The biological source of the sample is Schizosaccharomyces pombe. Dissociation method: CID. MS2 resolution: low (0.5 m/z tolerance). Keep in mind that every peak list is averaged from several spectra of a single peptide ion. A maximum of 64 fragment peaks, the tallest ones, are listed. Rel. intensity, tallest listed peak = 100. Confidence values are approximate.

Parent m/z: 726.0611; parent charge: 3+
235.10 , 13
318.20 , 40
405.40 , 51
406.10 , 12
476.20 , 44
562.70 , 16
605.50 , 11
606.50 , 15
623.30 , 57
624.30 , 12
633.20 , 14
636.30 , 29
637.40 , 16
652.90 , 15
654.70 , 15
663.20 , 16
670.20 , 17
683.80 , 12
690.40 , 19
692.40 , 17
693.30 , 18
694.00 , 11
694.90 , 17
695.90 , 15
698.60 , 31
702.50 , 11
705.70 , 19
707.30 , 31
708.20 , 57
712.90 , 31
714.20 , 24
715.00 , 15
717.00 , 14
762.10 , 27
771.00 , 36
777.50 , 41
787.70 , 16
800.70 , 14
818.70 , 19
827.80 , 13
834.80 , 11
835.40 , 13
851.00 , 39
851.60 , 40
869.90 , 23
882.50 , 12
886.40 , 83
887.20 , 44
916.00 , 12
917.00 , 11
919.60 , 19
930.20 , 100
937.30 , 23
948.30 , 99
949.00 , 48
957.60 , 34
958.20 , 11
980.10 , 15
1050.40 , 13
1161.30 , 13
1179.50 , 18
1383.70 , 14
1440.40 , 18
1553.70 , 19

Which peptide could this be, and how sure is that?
{"YVFLITSIIEFGGLFASNGK": "confident, 99%"}

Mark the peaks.
318.20 = y3; 405.40 = y4; 476.20 = y5; 623.30 = y6; 771.00 = y15++; 827.80 = y16++; 957.60 = y18++; 636.30 = b5; 937.30 = b8; 1050.40 = b9; 1179.50 = b10; 1383.70 = b12; 692.40 = b12++; 1553.70 = b14; 777.50 = b14++; 851.00 = b15++; 886.40 = b16++; 930.20 = b17++; 762.10 = y15-H2O++; 919.60 = b8-H2O; 235.10 = a2; 624.30 = y6 iso1; 637.40 = b5 iso1

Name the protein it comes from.
Reticulon-like protein 1 (rtn1, P53694), residues 168 to 187.

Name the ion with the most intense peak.
m/z 930.20 is identified as b17++, representing the first 17 residues (YVFLITSIIEFGGLFAS), charge 2+.

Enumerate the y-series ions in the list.
y3, y4, y5, y6, y15, y16 and y18.